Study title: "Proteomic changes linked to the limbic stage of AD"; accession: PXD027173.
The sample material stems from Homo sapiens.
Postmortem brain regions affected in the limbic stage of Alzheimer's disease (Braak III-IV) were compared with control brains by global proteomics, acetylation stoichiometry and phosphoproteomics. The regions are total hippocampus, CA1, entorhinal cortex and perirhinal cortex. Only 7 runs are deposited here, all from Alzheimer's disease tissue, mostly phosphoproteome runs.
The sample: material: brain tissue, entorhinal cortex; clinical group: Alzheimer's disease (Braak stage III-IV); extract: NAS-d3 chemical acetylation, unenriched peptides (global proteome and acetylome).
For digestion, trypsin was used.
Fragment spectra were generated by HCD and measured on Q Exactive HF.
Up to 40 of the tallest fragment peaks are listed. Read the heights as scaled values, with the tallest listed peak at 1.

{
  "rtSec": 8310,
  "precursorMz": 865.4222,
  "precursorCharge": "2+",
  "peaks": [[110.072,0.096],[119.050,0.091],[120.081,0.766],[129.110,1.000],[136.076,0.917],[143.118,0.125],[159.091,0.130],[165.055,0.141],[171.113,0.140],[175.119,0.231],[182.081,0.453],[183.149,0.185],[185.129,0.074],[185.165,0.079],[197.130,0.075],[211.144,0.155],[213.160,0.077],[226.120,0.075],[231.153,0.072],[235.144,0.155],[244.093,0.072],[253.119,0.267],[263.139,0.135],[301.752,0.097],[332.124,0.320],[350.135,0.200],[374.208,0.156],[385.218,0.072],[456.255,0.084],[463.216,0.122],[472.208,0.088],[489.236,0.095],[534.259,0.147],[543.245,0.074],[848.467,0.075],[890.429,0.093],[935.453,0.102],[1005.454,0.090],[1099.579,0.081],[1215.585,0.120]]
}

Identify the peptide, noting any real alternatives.
DSFLADQLDPIYVAY
Assignment confidence: 99%

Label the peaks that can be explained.
| m/z | ion |
|---|---|
| 182.08 | y1 |
| 253.12 | y2 |
| 350.14 | b3 |
| 463.22 | b4 |
| 534.26 | b5 |
| 890.43 | b8 |
| 1005.45 | b9 |
| 1215.59 | b11 |
| 332.12 | b3-H2O |
| 143.12 | VA-CO internal |
| 171.11 | VA internal |
| 183.15 | PI-CO internal |
| 185.13 | LA internal |
| 211.14 | PI internal |
| 235.14 | YV-CO internal |
| 244.09 | DQ internal |
| 263.14 | YV internal |
| 374.21 | PIY internal |
| 489.24 | DPIY internal |
| 120.08 | imm(F) |
| 136.08 | imm(Y) |